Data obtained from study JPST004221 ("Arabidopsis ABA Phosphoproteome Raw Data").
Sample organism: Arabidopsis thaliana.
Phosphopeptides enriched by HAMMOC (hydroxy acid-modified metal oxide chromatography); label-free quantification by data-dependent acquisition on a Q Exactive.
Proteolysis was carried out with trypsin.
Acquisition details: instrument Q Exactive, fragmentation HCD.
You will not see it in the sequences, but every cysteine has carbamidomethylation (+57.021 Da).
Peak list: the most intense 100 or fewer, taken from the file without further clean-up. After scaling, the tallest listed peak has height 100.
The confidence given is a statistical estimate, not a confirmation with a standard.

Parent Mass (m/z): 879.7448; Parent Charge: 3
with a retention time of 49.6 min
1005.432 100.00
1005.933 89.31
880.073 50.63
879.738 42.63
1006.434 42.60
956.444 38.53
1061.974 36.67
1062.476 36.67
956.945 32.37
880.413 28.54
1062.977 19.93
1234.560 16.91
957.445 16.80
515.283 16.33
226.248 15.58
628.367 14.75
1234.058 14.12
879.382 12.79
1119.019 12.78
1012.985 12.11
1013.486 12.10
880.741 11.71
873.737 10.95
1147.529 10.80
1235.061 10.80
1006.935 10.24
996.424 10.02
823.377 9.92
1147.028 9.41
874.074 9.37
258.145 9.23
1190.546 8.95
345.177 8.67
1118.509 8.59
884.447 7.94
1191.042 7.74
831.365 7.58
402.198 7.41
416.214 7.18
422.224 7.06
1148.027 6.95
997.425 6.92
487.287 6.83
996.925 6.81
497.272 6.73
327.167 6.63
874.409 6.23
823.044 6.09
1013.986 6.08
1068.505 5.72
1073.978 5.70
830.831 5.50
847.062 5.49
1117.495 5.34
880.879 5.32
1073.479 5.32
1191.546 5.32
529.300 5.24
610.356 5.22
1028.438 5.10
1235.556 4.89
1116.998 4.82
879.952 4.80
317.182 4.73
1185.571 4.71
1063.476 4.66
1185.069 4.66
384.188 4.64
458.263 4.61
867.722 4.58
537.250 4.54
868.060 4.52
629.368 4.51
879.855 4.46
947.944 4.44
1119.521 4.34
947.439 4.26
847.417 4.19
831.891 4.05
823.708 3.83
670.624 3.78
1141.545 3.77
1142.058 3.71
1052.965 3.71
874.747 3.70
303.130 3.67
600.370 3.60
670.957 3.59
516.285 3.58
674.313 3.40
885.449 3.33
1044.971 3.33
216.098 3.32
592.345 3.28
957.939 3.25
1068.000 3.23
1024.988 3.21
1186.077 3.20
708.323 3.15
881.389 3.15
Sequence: VASSGILPSSGSGSDRQS[Phospho]PLHDSTSK
Chance of being right: 90%
Calculated mass: 2636.2079 Da
Bond coverage: 10 of 25
Precursor neutral mass: 2636.213 Da
Interpreted peaks: {"258.15": "b3", "303.13": "int ASSG", "317.18": "y3-18", "327.17": "b4-18", "345.18": "b4", "384.19": "b5-18", "402.20": "b5", "422.22": "y4", "487.29": "a6", "497.27": "b6-18", "515.28": "b6", "516.29": "b6 13C", "537.25": "y5", "600.37": "a7", "610.36": "b7-18", "628.37": "b7", "629.37": "b7 13C", "674.31": "y6", "823.04": "y24^3", "823.38": "y24^3 13C", "823.71": "y24^3 13C2", "873.74": "p-18^3", "874.07": "p-18^3 13C", "874.41": "p-18^3 13C2", "874.75": "p-18^3 13C3", "879.74": "p^3", "880.07": "p^3 13C", "880.41": "p^3 13C2", "880.74": "p^3 13C3", "884.45": "y8", "885.45": "y8 13C", "956.44": "y19-98^2", "956.95": "y19-98^2 13C", "957.45": "y19-98^2 13C2", "957.94": "y19-98^2 13C3", "996.42": "y19-18^2", "996.93": "y19-18^2 13C", "997.43": "y19-18^2 13C2", "1005.43": "y19^2", "1005.93": "y19^2 13C", "1006.43": "y19^2 13C2", "1006.94": "y19^2 13C3", "1012.99": "y20-98^2", "1013.49": "y20-98^2 13C", "1013.99": "y20-98^2 13C2", "1052.97": "y20-18^2", "1061.97": "y20^2", "1062.48": "y20^2 13C", "1062.98": "y20^2 13C2", "1063.48": "y20^2 13C3", "1118.51": "y21^2", "1119.02": "y21^2 13C", "1119.52": "y21^2 13C2", "1141.55": "y23-98^2", "1147.03": "y22^2", "1147.53": "y22^2 13C", "1148.03": "y22^2 13C2", "1185.07": "y24-98^2", "1185.57": "y24-98^2 13C", "1186.08": "y24-98^2 13C2", "1190.55": "y23^2", "1191.04": "y23^2 13C", "1191.55": "y23^2 13C2", "1234.06": "y24^2", "1234.56": "y24^2 13C", "1235.06": "y24^2 13C2", "1235.56": "y24^2 13C3"}